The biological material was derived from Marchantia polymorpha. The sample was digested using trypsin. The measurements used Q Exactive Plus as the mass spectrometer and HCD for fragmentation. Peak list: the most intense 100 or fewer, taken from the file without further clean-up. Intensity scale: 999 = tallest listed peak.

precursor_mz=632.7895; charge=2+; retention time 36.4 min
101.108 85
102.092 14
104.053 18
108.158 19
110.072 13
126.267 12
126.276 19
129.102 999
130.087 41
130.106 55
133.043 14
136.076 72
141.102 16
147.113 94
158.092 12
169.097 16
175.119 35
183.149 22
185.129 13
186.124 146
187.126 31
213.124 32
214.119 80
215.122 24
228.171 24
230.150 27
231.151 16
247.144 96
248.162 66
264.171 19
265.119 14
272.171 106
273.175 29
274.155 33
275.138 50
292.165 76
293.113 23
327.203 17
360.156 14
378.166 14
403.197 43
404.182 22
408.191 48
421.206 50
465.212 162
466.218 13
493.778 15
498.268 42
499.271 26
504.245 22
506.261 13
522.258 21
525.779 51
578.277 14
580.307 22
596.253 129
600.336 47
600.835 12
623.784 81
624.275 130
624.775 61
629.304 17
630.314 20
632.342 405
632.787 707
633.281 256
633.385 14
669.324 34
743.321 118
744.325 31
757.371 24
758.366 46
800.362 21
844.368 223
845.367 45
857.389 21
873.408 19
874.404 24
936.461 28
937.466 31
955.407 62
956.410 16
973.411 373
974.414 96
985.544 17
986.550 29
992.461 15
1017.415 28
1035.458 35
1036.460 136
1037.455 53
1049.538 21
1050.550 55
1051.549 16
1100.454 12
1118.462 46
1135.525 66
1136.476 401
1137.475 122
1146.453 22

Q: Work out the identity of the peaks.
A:
ion	m/z
y1	147.113
y2	248.162
y3	408.191
y4	465.212
y5	596.253
y6	743.321
y7	844.368
y8	973.411
y9	1136.476
b2	292.165
b3	421.206
b4	522.258
b5	669.324
b6	800.362
b7	857.389
b8	1017.415
b9	1118.462
y1-18	129.102
y1-17	130.087
y2-18	230.150
y8-18	955.407
b2-18	274.155
b2-17	275.138
b3-18	403.197
b3-17	404.182
b4-18	504.245
b9-18	1100.454
a1	101.108
a2	264.171
precursor-18(2+)	623.784
precursor-17(2+)	624.275
precursor(2+)	632.787
int YE-28	265.119
int YE	293.113
int ETF-18	360.156
int ETF	378.166
imm M	104.053
imm C(cam)	133.043
imm Y	136.076
y1-18 isotope	130.106
y4 isotope	466.218
precursor-17(2+) isotope	624.775
y6 isotope	744.325
y7 isotope	845.367
y8-18 isotope	956.410
y8 isotope	974.414
y9 isotope	1137.475

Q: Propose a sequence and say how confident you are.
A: KYETFMGC[Carbamidomethyl]TK
Match probability: 0.99

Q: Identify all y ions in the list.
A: y1, y2, y3, y4, y5, y6, y7, y8 and y9.

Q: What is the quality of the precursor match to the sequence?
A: The calculated m/z comes out at 632.7887, for an error of +1.3 ppm.

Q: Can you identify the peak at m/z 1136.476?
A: m/z 1136.476 = y9; the last 9 residues (YETFMGCTK), charge 1+.

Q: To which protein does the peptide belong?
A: Proteasome subunit alpha type (AXG93_138s1220, A0A176VNJ1), residues 175 to 184.